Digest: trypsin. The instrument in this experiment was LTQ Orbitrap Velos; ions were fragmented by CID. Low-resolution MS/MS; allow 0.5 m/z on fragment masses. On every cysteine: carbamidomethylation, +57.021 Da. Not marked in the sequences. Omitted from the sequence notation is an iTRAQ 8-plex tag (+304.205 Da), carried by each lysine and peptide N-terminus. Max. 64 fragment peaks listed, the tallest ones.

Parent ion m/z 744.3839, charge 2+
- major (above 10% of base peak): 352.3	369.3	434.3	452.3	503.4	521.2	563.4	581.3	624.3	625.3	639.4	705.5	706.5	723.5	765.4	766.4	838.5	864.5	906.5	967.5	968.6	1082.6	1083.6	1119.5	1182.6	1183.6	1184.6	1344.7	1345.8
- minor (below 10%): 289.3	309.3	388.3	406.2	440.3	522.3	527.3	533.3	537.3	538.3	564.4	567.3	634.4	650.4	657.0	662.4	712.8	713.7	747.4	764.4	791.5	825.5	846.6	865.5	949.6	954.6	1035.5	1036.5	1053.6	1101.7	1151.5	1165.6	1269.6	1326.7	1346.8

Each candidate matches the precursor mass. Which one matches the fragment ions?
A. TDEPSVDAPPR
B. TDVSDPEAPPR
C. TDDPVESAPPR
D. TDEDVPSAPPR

TDEDVPSAPPR (D).

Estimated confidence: high
Fragment assignments: 352.3 [y3-NH3] | 369.3 [y3] | 406.2 [b1] | 440.3 [y4] | 503.4 [b2-H2O] | 521.2 [b2] | 522.3 [b2 M+1] | 527.3 [y5] | 624.3 [y6] | 625.3 [y6 M+1] | 650.4 [b3] | 705.5 [y7-H2O] | 723.5 [y7] | 747.4 [b4-H2O] | 765.4 [b4] | 766.4 [b4 M+1] | 838.5 [y8] | 846.6 [b5-H2O] | 864.5 [b5] | 865.5 [b5 M+1] | 949.6 [y9-H2O] | 967.5 [y9] | 968.6 [y9 M+1] | 1082.6 [y10] | 1083.6 [y10 M+1] | 1101.7 [b8-H2O] | 1119.5 [b8]